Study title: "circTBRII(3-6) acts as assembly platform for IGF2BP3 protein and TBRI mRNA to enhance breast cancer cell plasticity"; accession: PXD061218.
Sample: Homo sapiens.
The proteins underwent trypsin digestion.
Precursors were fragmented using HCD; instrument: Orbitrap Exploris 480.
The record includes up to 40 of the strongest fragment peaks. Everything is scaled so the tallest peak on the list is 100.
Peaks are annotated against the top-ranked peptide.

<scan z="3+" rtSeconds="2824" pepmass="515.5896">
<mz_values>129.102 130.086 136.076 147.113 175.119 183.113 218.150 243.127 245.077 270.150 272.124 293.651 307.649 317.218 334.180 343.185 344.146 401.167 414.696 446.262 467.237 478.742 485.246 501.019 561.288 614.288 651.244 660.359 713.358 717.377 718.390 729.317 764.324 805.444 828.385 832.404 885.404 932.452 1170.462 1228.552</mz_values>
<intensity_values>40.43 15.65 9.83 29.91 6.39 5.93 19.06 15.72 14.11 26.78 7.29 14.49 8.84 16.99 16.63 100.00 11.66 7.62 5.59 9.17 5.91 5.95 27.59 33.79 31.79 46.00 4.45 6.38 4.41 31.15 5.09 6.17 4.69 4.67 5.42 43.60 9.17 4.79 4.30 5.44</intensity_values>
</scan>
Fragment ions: [(147.113, "y1 +K"), (218.150, "y2 +A"), (317.218, "y3 +V"), (446.262, "y4 +E"), (561.288, "y5 +D"), (660.359, "y6 +V"), (717.377, "y7 +G"), (832.404, "y8 +D"), (485.246, "b4"), (243.127, "b4 2+"), (614.288, "b5 +E"), (307.649, "b5 2+"), (713.358, "b6 +V"), (828.385, "b7 +D"), (414.696, "b7 2+"), (885.404, "b8 +G"), (1228.552, "b11 +VDE"), (129.102, "y1-H2O"), (130.086, "y1-NH3"), (467.237, "b4-H2O"), (245.077, "internal-DE"), (272.124, "internal-VDG"), (344.146, "internal-DEV"), (401.167, "internal-GDEV")]
Shortlist:
- [Formyl]-RKGDEVDGVDEVAK: likely
- RK[Formyl]GDEVDGVDEVAK: long shot
Positional isomers that this scan does not fully resolve.
Source protein: Poly [ADP-ribose] polymerase 1 (PARP1, P09874)
Precursor neutral mass: 1543.747 Da